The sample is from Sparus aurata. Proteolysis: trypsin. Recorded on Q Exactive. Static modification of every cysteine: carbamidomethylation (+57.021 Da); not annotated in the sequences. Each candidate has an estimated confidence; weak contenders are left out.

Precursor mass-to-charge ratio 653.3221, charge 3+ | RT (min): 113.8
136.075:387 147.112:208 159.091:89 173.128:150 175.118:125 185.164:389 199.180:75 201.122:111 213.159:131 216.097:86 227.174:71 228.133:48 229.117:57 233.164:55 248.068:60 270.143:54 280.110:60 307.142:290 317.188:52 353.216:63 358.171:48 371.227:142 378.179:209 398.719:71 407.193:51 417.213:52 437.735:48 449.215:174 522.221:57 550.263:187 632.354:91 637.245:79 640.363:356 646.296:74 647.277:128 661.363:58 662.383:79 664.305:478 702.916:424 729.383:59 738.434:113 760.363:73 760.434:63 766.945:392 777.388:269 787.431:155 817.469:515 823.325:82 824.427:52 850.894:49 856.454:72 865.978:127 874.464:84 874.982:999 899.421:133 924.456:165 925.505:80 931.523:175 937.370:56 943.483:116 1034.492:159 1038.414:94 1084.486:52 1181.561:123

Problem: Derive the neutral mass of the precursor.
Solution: The neutral mass is 1956.944 Da, from (m/z − 1.00728) × 3.

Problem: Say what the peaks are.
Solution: 147.112 -> y1; 307.142 -> y2; 378.179 -> y3; 449.215 -> y4; 550.263 -> y5; 664.305 -> y6; 777.388 -> y7; 924.456 -> y8; 1084.486 -> y9; 371.227 -> b3; 640.363 -> b6; 787.431 -> b7; 874.464 -> b8; 437.735 -> b8^2; 1034.492 -> b9; 1181.561 -> b10; 646.296 -> y6-H2O; 647.277 -> y6-NH3; 760.363 -> y7-NH3; 353.216 -> b3-H2O; 856.454 -> b8-H2O; 270.143 -> int PTA; 358.171 -> int NTAA; 407.193 -> int TAFS; 417.213 -> int PTAF

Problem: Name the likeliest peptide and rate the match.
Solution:
#1 KLEPTAFSCFLNTAACK	99%

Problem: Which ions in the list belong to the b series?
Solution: b3, b6, b7, b8, b9 and b10.